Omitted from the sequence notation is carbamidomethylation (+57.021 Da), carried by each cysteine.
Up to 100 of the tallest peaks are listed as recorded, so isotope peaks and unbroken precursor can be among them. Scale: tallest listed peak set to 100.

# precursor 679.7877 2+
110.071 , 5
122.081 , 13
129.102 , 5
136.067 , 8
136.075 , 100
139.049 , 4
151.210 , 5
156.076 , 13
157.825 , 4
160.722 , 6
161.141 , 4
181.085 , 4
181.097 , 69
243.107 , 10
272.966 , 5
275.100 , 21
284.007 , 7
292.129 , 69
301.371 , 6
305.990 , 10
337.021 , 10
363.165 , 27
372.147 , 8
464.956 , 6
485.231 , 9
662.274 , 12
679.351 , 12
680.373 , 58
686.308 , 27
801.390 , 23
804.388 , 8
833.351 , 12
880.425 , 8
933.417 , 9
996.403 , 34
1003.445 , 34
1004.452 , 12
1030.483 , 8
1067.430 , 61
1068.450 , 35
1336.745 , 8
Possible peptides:
1) YQAYM[Oxidation]SNLESH (high, 99%)
Theoretical neutral mass: 1357.5609 Da; Bond coverage: 8 of 10; Species: Homo sapiens; Stretches of unproven order: Y1-Q2, S6-N7
Assigned peaks: 156.076 y1, 243.107 y2, 372.147 y3, 485.231 y4, 686.308 y6, 833.351 y7, 996.403 y8, 1067.430 y9, 292.129 b2, 363.165 b3, 1003.445 y9-CH4SO, 275.100 b2-NH3, 110.071 immonium H, 136.075 immonium Y, 1004.452 y9-CH4SO iso1

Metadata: The sample analysed here came from Homo sapiens. These are HCD spectra.